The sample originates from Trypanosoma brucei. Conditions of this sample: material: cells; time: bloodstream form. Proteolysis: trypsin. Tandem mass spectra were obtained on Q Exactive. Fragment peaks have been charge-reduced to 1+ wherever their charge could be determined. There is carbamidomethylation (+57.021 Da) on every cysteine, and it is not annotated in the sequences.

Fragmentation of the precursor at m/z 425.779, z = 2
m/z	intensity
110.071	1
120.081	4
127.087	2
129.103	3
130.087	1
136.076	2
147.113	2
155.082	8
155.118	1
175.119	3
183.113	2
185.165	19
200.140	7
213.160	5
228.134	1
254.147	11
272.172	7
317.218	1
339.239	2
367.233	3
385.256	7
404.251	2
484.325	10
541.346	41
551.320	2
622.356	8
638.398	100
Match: VLPGVIPR (99%)
Molecular formula: C40H71N11O9
Backbone bonds with an ion: 6 of 7
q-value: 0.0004
Protein match: Flagellar attachment zone protein 1 conserved domain-containing protein (TB927.1.4310, Q4GYE7)
Position in protein: 1076-1083
Protein's organism: Trypanosoma brucei
Neutral mass: 849.543 Da
Residues the ladder does not order: V1-L2
Labelled peaks: 638.398 y6; 541.346 y5; 185.165 a2; 484.325 y4; 155.082 int(PG); 385.256 y3; 272.172 y2; 213.160 b2; 175.119 y1; 367.233 b4; 339.239 a4; 127.087 int(PG-CO)